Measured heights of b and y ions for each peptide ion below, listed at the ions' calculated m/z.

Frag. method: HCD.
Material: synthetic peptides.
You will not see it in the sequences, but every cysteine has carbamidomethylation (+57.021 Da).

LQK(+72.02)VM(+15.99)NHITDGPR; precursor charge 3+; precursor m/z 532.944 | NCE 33
1) 1155.557   37 y10
2) 1056.489   68 y9
3) 909.454   166 y8
4) 795.411   162 y7
5) 742.370   53 y12 2+
6) 678.340   445 y11 2+
7) 658.352   282 y6
8) 578.282   336 y10 2+
9) 545.268   563 y5
10) 528.748   246 y9 2+
11) 455.230   41 y8 2+
12) 444.220   93 y4
13) 442.266   145 b3
14) 398.209   98 y7 2+
15) 329.193   999 y3
16) 242.150   211 b2
17) 175.119   310 y1
18) 165.100   22 y3 2+

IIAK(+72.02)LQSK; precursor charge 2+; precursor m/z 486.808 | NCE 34
1) 859.525   202 y7
2) 746.441   999 y6
3) 675.404   172 y5
4) 498.329   29 b4
5) 475.287   279 y4
6) 430.266   17 y7 2+
7) 373.724   27 y6 2+
8) 362.203   144 y3
9) 338.205   18 y5 2+
10) 298.213   16 b3
11) 234.145   98 y2
12) 227.175   173 b2
13) 147.113   73 y1

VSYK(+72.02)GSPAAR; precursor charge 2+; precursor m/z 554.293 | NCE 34
1) 1008.511   133 y9
2) 921.479   229 y8
3) 758.416   451 y7
4) 694.341   5 b6
5) 558.299   999 y6
6) 550.287   12 b4
7) 504.759   16 y9 2+
8) 501.278   102 y5
9) 461.243   124 y8 2+
10) 414.246   163 y4
11) 379.711   135 y7 2+
12) 350.171   4 b3
13) 317.193   5 y3
14) 246.156   15 y2
15) 187.108   76 b2
16) 175.119   122 y1

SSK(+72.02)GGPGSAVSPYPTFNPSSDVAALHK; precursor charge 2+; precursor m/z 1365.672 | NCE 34
1) 1929.970   100 y18
2) 1830.902   349 y17
3) 1743.870   453 y16
4) 1646.817   165 y15
5) 1483.754   956 y14
6) 1386.701   72 y13
7) 1285.654   154 y12
8) 1247.590   68 b13
9) 1138.585   386 y11
10) 1121.561   178 y22 2+
11) 1024.542   999 y10
12) 900.442   109 b10
13) 840.457   194 y8
14) 801.374   147 b9
15) 753.425   137 y7
16) 730.337   140 b8
17) 643.305   107 b7
18) 638.398   404 y6
19) 539.330   250 y5
20) 489.230   73 b5
21) 468.293   233 y4
22) 432.209   57 b4
23) 397.256   131 y3
24) 375.187   90 b3
25) 284.172   495 y2
26) 147.113   77 y1

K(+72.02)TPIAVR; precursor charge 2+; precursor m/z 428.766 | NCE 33
1) 656.409   85 y6
2) 555.361   999 y5
3) 458.309   103 y4
4) 345.224   147 y3
5) 302.171   66 b2
6) 278.184   142 y5 2+
7) 175.119   149 y1

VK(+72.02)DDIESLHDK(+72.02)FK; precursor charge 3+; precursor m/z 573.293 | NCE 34
1) 1188.626   172 y9
2) 1075.542   589 y8
3) 946.499   678 y7
4) 859.467   193 y6
5) 809.902   363 y12 2+
6) 746.383   999 y5
7) 709.844   790 y11 2+
8) 652.330   214 y10 2+
9) 643.330   94 b5
10) 609.324   494 y4
11) 594.817   163 y9 2+
12) 538.275   166 y8 2+
13) 530.246   108 b4
14) 494.297   231 y3
15) 473.753   220 y7 2+
16) 415.219   129 b3
17) 373.695   324 y5 2+
18) 300.192   325 b2
19) 294.181   277 y2
20) 147.113   680 y1